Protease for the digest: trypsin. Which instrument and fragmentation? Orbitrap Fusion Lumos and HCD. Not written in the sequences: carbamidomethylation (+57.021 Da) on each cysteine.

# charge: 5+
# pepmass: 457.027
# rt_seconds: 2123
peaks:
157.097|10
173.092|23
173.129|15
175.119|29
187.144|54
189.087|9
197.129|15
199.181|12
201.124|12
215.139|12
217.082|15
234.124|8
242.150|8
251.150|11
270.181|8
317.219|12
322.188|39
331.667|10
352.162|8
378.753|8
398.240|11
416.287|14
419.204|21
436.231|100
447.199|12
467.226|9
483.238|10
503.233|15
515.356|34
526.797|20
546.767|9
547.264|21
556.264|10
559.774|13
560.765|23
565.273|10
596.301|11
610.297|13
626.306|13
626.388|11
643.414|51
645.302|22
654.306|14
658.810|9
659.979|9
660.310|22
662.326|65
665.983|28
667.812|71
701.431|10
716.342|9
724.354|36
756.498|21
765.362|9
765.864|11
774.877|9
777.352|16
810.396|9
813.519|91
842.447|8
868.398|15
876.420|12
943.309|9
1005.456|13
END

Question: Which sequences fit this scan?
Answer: ATLSELHCDKLHVDPENFR
Probability correct: 99%

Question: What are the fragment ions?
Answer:
436.231 → y3
662.326 → y5
322.188 → y2
175.119 → y1
665.983 → y16(3+)
173.092 → b2
645.302 → y5-17
419.204 → y3-17
547.264 → y4-18
777.352 → y6
626.306 → b11-17(2+)
876.420 → y7
765.864 → y12(2+)+i
331.667 → y5(2+)
565.273 → y4
556.264 → y13(3+)
810.396 → b14(2+)
765.362 → y12(2+)
467.226 → internal SELH
352.162 → internal HVD

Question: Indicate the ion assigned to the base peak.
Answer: What appears at m/z 436.231 is y3, namely the last 3 residues (NFR), charge 1+.

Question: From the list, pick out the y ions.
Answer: y1, y2, y3, y4, y5, y6, y7, y12, y13 and y16.

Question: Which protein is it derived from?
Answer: Hemoglobin subunit beta (HBB, P68871), residues 87 to 105.

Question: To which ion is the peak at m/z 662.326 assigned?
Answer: The peak at m/z 662.326 belongs to y5, i.e. the last 5 residues (PENFR), charge 1+.